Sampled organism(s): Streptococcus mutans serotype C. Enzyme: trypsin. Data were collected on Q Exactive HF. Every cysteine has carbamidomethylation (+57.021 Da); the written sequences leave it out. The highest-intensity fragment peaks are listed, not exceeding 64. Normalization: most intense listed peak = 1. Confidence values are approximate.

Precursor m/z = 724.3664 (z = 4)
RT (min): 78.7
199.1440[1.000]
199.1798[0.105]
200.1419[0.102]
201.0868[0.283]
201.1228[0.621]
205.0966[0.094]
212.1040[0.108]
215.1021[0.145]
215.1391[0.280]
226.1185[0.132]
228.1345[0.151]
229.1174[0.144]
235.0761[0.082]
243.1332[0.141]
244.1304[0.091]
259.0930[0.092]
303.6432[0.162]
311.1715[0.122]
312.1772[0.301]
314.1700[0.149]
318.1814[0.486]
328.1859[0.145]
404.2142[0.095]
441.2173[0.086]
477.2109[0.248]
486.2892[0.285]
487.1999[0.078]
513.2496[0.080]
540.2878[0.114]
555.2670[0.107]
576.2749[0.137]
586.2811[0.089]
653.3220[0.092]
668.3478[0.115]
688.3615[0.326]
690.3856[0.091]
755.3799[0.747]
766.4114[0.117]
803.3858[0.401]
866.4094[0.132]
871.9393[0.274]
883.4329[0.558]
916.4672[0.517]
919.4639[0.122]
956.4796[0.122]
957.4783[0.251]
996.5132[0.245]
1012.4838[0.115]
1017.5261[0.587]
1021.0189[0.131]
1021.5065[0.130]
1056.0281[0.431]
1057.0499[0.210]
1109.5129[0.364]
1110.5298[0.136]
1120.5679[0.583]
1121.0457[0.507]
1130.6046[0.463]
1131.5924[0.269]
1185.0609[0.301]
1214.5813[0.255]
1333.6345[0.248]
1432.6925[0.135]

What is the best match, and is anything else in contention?
#1 VVVDLEEAQTERPTISMIQSQVEHR [90%]

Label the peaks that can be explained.
199.1440 (b(2)+), 212.1040 (y(3)-H2O++), 312.1772 (y(2)+), 314.1700 (internal VVD), 328.1859 (internal VDL), 441.2173 (y(3)+), 487.1999 (internal DLEE), 540.2878 (y(4)+), 555.2670 (y(9)-H2O++), 668.3478 (y(5)+), 755.3799 (y(6)+), 766.4114 (b(7)-H2O+), 866.4094 (y(22)+++), 883.4329 (y(7)+), 956.4796 (y(16)++), 996.5132 (y(8)+), 1056.0281 (y(18)++), 1110.5298 (y(9)-NH3+), 1120.5679 (y(19)++), 1185.0609 (y(20)++), 1214.5813 (y(10)+)
Looks chimeric with: FGILTLDGQVQEK [z=2] - 205.0966 (b(2)+), 318.1814 (b(3)+), 404.2142 (y(3)+), 688.3615 (y(6)+), 803.3858 (y(7)+), 916.4672 (y(8)+), 1130.6046 (y(10)+)